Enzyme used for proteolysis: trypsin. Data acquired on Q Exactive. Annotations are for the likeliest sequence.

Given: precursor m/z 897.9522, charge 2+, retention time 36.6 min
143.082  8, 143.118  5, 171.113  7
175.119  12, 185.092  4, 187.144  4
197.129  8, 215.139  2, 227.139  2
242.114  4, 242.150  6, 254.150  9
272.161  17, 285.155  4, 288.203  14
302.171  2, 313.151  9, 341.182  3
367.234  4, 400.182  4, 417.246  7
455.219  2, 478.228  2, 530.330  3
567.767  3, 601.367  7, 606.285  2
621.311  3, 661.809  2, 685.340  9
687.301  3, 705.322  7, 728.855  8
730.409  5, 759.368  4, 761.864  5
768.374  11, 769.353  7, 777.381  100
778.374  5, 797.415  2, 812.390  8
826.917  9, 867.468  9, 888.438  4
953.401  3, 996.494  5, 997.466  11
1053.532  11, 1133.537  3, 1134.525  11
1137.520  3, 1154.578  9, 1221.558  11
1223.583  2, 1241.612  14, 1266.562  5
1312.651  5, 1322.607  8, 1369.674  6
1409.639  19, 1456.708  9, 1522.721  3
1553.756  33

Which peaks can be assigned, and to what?
143.08 b2, 143.12 AV-CO internal, 171.11 AV internal, 175.12 y1, 185.09 PS internal, 197.13 VP internal, 242.11 PSG internal, 242.15 b3, 288.20 y2, 313.15 PSGA internal, 341.18 VPSG internal, 400.18 PSGAS internal, 417.25 y3, 530.33 y4, 601.37 y5, 621.31 y11++, 685.34 y13++, 728.86 y14++, 730.41 y6, 768.37 y15-H2O++, 777.38 y15++, 826.92 y16++, 867.47 y7, 1053.53 y9, 1154.58 y10, 1241.61 y11, 1312.65 y12, 1369.67 y13, 1456.71 y14, 1553.76 y15

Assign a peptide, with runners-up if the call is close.
AAVPSGASTGEHEAIELR
Probability: 99%